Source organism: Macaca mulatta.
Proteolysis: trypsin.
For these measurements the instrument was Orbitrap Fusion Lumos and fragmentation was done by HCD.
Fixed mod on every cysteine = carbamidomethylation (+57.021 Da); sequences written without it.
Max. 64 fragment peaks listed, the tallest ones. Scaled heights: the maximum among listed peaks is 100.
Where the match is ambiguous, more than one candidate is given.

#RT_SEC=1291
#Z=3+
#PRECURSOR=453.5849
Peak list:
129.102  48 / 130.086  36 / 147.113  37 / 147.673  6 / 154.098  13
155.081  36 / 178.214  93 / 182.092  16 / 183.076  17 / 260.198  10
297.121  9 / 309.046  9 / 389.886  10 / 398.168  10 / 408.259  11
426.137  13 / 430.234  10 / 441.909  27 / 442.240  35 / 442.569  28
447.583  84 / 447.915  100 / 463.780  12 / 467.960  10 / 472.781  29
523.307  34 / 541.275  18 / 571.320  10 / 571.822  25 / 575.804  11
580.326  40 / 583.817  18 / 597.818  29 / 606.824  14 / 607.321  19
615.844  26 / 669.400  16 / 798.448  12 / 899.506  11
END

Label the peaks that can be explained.
| m/z | ion |
|---|---|
| 147.113 | y1 +K |
| 260.198 | y2 +L |
| 408.259 | y7 2+ |
| 472.781 | y8 2+ +E |
| 523.307 | y9 2+ +T |
| 580.326 | y10 2+ +N |
| 615.844 | y11 2+ +A |
| 606.824 | b11 2+ |
| 129.102 | y1-H2O |
| 130.086 | y1-NH3 |
| 463.780 | y8-H2O 2+ |
| 571.320 | y10-H2O 2+ |
| 182.092 | b2-H2O |
| 183.076 | b2-NH3 |
| 297.121 | b3-NH3 |
| 398.168 | b4-NH3 |
| 541.275 | b10-H2O 2+ |
| 597.818 | b11-H2O 2+ |
| 447.583 | precursor-H2O 3+ |
| 447.915 | precursor-NH3 3+ |
| 607.321 | b11 2+ isotope |

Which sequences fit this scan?
1. QANTEERKAALK (99%)

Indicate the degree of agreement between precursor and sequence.
The calculated m/z is 453.5844, so the error is +1.1 ppm.

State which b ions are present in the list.
b11.